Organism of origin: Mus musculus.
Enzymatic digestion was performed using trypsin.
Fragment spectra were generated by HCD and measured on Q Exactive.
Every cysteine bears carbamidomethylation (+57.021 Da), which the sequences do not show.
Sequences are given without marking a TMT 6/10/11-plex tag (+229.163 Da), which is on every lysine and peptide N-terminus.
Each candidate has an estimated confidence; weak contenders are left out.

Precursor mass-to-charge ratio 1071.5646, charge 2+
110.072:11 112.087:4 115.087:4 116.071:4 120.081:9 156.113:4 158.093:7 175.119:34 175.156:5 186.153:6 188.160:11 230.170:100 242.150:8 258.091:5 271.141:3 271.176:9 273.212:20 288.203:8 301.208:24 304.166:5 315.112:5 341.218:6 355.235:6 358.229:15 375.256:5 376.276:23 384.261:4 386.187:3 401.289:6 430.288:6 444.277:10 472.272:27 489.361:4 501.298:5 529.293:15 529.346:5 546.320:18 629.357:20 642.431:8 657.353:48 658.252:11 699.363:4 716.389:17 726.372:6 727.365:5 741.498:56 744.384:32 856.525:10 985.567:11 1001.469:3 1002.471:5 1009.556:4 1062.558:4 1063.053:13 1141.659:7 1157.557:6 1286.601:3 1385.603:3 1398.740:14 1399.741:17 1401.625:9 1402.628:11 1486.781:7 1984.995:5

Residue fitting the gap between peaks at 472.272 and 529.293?
It works out to 57.021, which fits glycine (G) (residue mass 57.021).

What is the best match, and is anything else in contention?
1. AGNGQSPCGVEDVLQLLR [99%]

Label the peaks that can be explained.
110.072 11 unassigned
112.087 4 R-NH3 immonium
115.087 4 unassigned
116.071 4 unassigned
120.081 9 unassigned
156.113 4 unassigned
158.093 7 y1-NH3+
175.119 34 y1+
175.156 5 unassigned
186.153 6 unassigned
188.160 11 unassigned
230.170 100 whole tag
242.150 8 int LQ
258.091 5 int PC
271.141 3 unassigned
271.176 9 y2-NH3+
273.212 20 a1+
288.203 8 y2+
301.208 24 b1+
304.166 5 unassigned
315.112 5 int PCG
341.218 6 int VLQ
355.235 6 int LQL
358.229 15 b2+
375.256 5 unassigned
376.276 23 unassigned
384.261 4 y3-NH3+
386.187 3 unassigned
401.289 6 y3+
430.288 6 unassigned
444.277 10 a3+
472.272 27 b3+
489.361 4 unassigned
501.298 5 a4+
529.293 15 b4+
529.346 5 y4+
546.320 18 unassigned
629.357 20 a5+
642.431 8 y5+
657.353 48 b5+
658.252 11 int PCGVED
699.363 4 unassigned
716.389 17 a6+
726.372 6 b6-H2O+
727.365 5 b6-NH3+
741.498 56 y6+
744.384 32 b6+
856.525 10 y7+
985.567 11 y8+
1001.469 3 b8+
1002.471 5 unassigned
1009.556 4 unassigned
1062.558 4 parent-H2O++
1063.053 13 parent-NH3++
1141.659 7 y10+
1157.557 6 b10+
1286.601 3 b11+
1385.603 3 unassigned
1398.740 14 y12+
1399.741 17 y12+ iso1
1401.625 9 b12+
1402.628 11 b12+ iso1
1486.781 7 unassigned
1984.995 5 unassigned